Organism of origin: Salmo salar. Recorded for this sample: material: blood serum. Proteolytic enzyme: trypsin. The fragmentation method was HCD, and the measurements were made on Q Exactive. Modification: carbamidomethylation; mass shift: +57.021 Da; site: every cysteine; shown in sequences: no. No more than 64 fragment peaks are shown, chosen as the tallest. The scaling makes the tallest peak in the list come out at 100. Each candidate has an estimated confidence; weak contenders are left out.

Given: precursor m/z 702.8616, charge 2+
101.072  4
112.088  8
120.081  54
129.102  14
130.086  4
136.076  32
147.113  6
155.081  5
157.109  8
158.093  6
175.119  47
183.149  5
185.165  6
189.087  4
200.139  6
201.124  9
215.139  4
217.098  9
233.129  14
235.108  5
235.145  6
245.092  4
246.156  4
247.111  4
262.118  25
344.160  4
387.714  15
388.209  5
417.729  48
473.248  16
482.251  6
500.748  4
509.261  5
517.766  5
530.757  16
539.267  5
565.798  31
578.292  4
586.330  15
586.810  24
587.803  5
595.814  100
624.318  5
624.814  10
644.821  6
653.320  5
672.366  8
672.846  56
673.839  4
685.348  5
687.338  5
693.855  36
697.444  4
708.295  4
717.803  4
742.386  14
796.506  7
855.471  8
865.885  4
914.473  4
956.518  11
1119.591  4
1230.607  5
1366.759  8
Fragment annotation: {"y1 +R": 175.12, "y2 +A": 246.16, "y7": 697.44, "y8 +V": 796.51, "y9²⁺ +E[+37.9469]": 482.25, "y10²⁺ +N": 539.27, "y11²⁺ +I": 595.81, "y12²⁺ +D": 653.32, "b6": 708.30, "b12": 1230.61, "y1-H2O": 157.11, "y1-NH3": 158.09, "y9-H2O²⁺": 473.25, "y10-NH3²⁺": 530.76, "y11-H2O²⁺": 586.81, "y12-NH3²⁺": 644.82, "precursor-H2O²⁺": 693.86, "imm. R-NH3": 112.09}
Candidates, best first:
  VDINEVGPLALAR, carrying a calcium ion in place of two protons (+37.947 Da) at an undetermined site (confidence 0.90)
Observed mass: 1403.709 Da